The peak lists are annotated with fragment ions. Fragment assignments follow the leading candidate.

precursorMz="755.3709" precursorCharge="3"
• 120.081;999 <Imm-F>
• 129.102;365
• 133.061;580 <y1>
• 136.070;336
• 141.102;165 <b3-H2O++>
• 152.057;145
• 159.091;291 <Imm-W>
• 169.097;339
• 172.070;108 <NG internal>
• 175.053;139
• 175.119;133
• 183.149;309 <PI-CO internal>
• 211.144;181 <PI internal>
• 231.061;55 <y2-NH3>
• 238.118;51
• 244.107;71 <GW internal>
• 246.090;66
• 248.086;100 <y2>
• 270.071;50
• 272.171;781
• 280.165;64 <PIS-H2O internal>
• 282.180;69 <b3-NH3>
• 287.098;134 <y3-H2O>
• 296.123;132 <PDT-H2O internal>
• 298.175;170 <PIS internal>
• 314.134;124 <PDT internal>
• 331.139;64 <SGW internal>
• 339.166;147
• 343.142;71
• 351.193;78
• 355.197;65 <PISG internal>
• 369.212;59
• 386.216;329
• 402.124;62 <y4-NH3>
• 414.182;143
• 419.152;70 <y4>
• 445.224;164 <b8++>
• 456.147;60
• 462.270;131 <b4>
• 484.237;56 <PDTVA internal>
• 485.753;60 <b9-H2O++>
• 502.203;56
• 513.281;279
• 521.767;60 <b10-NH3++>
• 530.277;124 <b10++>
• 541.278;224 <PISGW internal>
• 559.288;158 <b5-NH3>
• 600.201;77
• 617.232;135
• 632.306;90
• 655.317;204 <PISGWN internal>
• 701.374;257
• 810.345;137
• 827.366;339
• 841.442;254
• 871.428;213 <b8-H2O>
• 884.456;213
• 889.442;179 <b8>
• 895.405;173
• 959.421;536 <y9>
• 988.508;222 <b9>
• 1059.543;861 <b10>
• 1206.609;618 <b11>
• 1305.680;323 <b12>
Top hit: KIGYNPDTVAFVPISGWNGDN, probability 0.90
Mass error: -0.0 ppm
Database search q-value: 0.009
Neutral mass: 2263.091 Da
Termini: one end was not made by the enzyme
Order not fixed by the main ion series: K1-Y4, N5-T8, P13-W17, N18-G19

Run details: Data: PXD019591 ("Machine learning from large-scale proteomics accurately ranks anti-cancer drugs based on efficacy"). The sample material stems from Homo sapiens. Sample details: material: cancer cell line. The proteins were cleaved with trypsin. Instrument | Q Exactive Plus.